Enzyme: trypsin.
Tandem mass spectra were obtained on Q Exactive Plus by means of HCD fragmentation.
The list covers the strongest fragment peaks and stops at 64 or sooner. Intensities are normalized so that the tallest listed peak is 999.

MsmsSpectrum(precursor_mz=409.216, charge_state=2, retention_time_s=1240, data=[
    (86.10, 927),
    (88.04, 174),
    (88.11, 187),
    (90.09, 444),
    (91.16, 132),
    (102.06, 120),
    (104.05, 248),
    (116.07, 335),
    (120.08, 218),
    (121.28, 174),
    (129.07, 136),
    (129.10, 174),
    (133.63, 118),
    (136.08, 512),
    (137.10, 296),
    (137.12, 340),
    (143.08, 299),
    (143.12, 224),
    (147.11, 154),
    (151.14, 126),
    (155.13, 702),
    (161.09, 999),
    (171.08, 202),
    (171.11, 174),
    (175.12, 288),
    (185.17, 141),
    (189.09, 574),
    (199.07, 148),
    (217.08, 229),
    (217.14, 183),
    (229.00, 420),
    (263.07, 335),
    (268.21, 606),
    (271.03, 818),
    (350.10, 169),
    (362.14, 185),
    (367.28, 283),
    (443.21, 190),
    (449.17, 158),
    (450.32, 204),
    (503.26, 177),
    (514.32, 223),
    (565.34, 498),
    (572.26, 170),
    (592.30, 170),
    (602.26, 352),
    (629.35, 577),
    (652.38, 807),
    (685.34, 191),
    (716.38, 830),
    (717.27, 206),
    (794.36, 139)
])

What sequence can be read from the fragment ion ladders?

Precursor neutral mass is 816.417 Da (m/z 409.216, charge state 2+).

y ladder, read from the C-terminal end, beginning with water plus a proton (19.018):
y1 155.13: +136.11 = K(+8.01)
y2 268.21: +113.08 = L/I
y3 367.28: +99.07 = V
y4 514.32: +147.04 = M(+15.99)
y5 629.35: +115.03 = D
y6 716.38: +87.03 = S
Remainder from the last y ion to MH+: 101.04 = T

The assignment is TSDM(ox)VLK(+8), and calculation gives its mass as 816.414 Da. Note that the steps do not separate L from I.

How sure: almost certain
Ions assigned: 155.13 is y1, 268.21 is y2, 367.28 is y3, 514.32 is y4, 629.35 is y5, 716.38 is y6, 189.09 is b2, 137.12 is y1-H2O, 450.32 is y4-CH4SO, 565.34 is y5-CH4SO, 652.38 is y6-CH4SO, 171.08 is b2-H2O, 161.09 is a2, 350.10 is internal SDM(ox), 362.14 is internal DM(ox)V, 449.17 is internal SDM(ox)V, 86.10 is L/I immonium, 88.04 is D immonium, 104.05 is M immonium